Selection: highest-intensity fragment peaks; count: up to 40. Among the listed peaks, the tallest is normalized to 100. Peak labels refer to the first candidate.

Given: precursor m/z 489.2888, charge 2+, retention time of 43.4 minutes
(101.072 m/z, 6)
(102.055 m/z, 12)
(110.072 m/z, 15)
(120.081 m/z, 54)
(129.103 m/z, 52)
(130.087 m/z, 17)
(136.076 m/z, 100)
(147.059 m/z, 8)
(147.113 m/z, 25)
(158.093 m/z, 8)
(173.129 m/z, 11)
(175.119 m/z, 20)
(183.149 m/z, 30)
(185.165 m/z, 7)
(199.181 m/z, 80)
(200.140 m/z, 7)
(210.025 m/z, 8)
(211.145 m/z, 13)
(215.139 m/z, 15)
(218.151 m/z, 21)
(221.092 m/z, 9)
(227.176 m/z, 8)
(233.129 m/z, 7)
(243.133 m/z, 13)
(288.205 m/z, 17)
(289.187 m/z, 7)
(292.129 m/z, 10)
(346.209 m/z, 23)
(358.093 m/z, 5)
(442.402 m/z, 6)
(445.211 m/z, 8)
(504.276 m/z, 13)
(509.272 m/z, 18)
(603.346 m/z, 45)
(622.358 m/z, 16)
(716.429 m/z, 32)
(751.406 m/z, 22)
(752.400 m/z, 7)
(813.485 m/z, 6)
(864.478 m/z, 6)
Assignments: 147.113 [y1+ +K] | 218.151 [y2+ +A] | 289.187 [y3+ +A] | 346.209 [y4+ +G] | 509.272 [y5+ +Y] | 622.358 [y6+ +L] | 751.406 [y7+ +E] | 864.478 [y8+ +I] | 227.176 [b2+ +LI] | 129.103 [y1-H2O+] | 130.087 [y1-NH3+] | 200.140 [y2-H2O+] | 199.181 [a2+] | 215.139 [int IE-CO] | 221.092 [int YG] | 243.133 [int IE] | 292.129 [int YGA] | 102.055 [imm(E)] | 136.076 [imm(Y)]
Best candidate: LIELYGAAK (prob. 99%)
Error: +3.8 ppm | Matched intensity: 59% | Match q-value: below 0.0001 | Protein: DUF3798 domain-containing protein (FUT82_04205, A0A0B7GZD5) | Order not fixed by the main ion series: none
Probable second peptide in the scan: YPLVSEIR [z=2] - 175.119 [y1+] | 288.205 [y2+] | 504.276 [y4+] | 603.346 [y5+] | 716.429 [y6+] | 813.485 [y7+]

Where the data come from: Sample conditions: material: cell pellet. Digestion was done with trypsin. The instrument was Q Exactive.